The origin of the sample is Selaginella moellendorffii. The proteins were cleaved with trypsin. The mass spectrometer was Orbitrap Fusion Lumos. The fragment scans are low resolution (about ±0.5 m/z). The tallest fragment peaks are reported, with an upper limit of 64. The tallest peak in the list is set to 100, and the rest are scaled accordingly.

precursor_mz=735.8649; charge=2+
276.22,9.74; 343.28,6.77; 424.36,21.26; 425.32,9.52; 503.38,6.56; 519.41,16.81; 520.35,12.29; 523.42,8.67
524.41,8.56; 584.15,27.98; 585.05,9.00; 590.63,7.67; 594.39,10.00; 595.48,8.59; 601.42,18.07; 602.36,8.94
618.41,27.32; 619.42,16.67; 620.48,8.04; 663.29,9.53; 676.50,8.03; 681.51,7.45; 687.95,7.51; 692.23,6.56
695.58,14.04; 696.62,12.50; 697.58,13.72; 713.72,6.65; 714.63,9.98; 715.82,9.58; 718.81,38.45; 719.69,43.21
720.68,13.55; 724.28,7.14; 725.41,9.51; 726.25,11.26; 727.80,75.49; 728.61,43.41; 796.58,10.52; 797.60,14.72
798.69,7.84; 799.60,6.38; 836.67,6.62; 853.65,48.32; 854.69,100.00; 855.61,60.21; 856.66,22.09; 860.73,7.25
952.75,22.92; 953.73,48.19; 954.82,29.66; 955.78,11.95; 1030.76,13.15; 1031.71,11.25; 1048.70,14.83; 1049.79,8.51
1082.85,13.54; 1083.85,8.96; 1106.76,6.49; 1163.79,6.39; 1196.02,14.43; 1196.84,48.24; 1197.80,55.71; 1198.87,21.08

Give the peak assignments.
424.36 -> y3 +NYK | 523.42 -> y4 +V | 594.39 -> y5 +A | 695.58 -> y6 +T | 796.58 -> y7 +T | 853.65 -> y8 +G | 952.75 -> y9 +V | 276.22 -> b2 +FQ | 519.41 -> b4 +NE | 618.41 -> b5 +V | 836.67 -> y8-NH3 | 601.42 -> b5-NH3 | 1030.76 -> b10-NH3 | 602.36 -> b5-NH3 iso1

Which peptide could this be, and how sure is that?
FQNEVGTTAVNYK
ID confidence: 99%
Also possible: n/a

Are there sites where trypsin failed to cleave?
No missed cleavages.

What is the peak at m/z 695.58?
It is y6 at m/z 695.58: the last 6 residues (TAVNYK), charge 1+.

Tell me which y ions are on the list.
y3, y4, y5, y6, y7, y8 and y9.

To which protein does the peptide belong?
Acid phosphatase (SELMODRAFT_144839, D8R8T3), residues 265 to 277; the same sequence is also encoded elsewhere (other genes: 1).